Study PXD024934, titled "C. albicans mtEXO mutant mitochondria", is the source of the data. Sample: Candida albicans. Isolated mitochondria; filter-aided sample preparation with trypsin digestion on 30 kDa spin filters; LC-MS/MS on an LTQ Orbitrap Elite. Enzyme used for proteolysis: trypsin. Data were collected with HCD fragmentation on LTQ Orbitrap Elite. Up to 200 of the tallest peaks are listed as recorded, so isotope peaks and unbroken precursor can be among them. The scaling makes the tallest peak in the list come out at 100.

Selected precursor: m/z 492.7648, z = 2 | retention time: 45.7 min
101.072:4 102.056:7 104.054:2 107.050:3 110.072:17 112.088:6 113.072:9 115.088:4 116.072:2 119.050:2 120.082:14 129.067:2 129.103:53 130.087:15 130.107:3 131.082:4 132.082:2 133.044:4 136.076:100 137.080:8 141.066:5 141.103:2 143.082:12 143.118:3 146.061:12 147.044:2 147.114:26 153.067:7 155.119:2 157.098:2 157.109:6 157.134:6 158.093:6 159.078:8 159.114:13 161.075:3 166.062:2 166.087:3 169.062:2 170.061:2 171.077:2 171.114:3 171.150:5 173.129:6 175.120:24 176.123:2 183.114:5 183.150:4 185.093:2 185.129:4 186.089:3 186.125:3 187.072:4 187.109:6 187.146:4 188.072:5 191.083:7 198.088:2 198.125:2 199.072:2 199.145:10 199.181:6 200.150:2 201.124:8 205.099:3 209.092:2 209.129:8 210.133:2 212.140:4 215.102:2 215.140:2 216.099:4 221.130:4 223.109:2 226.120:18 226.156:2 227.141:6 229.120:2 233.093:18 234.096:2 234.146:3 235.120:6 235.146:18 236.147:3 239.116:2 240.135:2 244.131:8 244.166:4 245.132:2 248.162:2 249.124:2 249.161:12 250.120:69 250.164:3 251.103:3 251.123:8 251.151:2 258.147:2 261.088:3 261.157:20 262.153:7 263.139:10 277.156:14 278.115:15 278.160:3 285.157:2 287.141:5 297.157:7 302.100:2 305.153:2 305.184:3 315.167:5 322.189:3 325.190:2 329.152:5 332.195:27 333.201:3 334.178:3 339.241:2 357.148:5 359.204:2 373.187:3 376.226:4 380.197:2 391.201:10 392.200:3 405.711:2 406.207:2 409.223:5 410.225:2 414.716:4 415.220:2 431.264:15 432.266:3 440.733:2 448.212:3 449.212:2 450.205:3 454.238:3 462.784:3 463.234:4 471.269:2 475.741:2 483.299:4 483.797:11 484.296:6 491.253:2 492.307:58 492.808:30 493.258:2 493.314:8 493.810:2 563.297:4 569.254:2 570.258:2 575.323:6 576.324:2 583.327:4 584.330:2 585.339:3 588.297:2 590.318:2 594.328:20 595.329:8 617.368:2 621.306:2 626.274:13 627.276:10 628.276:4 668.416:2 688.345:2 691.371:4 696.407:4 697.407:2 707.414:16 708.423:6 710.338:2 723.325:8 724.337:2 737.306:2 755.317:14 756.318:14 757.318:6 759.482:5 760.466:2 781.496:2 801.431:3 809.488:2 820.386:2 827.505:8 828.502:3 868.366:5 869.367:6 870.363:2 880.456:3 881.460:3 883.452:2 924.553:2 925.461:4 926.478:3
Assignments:
147.114,y1 +K
261.157,y2 +N
332.195,y3 +A
431.264,y4 +V
594.328,y5 +Y
707.414,y6 +L
278.115,b2 +NY
391.201,b3 +L
129.103,y1-H2O
130.087,y1-NH3
244.131,y2-NH3
315.167,y3-NH3
261.088,b2-NH3
373.187,b3-H2O
250.120,a2
285.157,int(VAN)
334.178,int(YVA)
376.226,int(LYV)
136.076,Y immonium
130.107,y1-H2O iso1
137.080,Y immonium iso1
245.132,y2-NH3 iso1
251.123,a2 iso1
333.201,y3 iso1
392.200,b3 iso1
432.266,y4 iso1
595.329,y5 iso1
708.423,y6 iso1
Match: NYLYVANK
Match probability: 99%
Calculated mass: 983.5076 Da
Mass error: +7.5 ppm
Matched intensity: 35%
Bond coverage: 6 of 7
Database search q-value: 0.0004
From protein: Mitochondrial 54S ribosomal protein MRPL50 (CAALFM_C207030CA, A0A1D8PHU0)
Location: 64-71
Species: Candida albicans
Neutral mass: 983.515 Da
Order not shown by the fragments: N1-Y2
Further peaks fit a co-eluting peptide: RPISELIR, 2+, precursor 492.31. Ions: y1 175.120, b5 583.327, y5 617.368, b6 696.407, b7 809.488, y7 827.505